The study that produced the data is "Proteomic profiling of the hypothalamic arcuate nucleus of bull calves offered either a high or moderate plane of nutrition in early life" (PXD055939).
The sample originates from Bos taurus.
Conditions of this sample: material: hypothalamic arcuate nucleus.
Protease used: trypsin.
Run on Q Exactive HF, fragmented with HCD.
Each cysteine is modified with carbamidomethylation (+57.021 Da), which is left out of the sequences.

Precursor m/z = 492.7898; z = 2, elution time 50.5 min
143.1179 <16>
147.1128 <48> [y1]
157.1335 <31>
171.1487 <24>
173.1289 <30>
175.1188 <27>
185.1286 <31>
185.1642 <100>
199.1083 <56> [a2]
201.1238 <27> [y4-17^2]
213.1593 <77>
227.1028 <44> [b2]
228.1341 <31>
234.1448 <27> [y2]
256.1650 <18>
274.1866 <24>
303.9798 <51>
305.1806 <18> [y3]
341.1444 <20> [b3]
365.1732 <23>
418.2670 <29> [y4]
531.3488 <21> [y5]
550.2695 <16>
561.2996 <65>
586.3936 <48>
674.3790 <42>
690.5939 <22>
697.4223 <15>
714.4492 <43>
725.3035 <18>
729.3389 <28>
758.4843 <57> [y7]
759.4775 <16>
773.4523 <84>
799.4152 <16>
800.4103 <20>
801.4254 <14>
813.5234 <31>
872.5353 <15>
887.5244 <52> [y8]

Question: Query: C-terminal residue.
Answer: Lysine (K)

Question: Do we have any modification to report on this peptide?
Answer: No.

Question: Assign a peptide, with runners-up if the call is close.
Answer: PENLLLASK
P(correct): 99%

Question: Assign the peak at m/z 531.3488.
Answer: Ion: y5. m/z: 531.3488. Corresponds to the last 5 residues (LLASK), charge 1+.

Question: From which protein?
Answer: Calcium/calmodulin-dependent protein kinase type II subunit beta (CAMK2B, Q3MHJ9), residues 139 to 147 (shared; other genes: 3).

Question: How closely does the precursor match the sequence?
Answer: Error -0.1 ppm vs. calculated m/z 492.7898.